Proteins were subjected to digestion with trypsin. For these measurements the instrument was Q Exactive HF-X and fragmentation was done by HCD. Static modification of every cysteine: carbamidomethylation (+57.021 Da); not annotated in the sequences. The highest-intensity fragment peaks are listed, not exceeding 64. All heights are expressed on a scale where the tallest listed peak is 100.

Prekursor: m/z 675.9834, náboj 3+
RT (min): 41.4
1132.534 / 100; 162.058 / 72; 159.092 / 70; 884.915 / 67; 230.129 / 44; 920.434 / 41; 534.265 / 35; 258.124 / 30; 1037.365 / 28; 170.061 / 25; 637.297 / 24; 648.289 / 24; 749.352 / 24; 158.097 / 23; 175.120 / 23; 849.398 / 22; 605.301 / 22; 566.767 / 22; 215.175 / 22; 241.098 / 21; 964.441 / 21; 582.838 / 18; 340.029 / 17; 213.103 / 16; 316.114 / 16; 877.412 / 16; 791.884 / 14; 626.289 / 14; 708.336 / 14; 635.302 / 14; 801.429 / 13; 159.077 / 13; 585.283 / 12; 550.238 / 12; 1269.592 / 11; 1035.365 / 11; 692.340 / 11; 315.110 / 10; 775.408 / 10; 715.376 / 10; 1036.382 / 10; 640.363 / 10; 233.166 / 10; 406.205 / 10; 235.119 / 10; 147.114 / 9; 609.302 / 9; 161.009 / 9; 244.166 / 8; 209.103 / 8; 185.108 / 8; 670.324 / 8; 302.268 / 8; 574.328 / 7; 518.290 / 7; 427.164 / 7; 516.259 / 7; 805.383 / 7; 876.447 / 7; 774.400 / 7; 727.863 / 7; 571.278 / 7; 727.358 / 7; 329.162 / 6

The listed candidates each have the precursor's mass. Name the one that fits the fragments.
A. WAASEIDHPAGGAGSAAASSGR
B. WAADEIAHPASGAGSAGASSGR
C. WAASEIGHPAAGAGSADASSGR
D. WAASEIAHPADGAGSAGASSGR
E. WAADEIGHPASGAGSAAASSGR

It's B: WAADEIAHPASGAGSAGASSGR.

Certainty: firm
Matched peaks: 1132.534 (y14); 159.092 (immonium W); 884.915 (y20^2+); 230.129 (a2); 920.434 (y21^2+); 534.265 (y6); 258.124 (b2); 749.352 (y9); 175.120 (y1); 849.398 (y19^2+); 605.301 (y7); 566.767 (y14^2+); 964.441 (y12); 316.114 (int. ADE); 877.412 (y11); 791.884 (y18^2+); 626.289 (y15-H2O^2+); 635.302 (y15^2+); 159.077 (int. AS); 1269.592 (y15); 692.340 (y8); 406.205 (y4); 235.119 (int. HP); 209.103 (int. AH); 516.259 (y6-H2O); 727.863 (y17^2+ iso1); 727.358 (y17^2+); 329.162 (b3)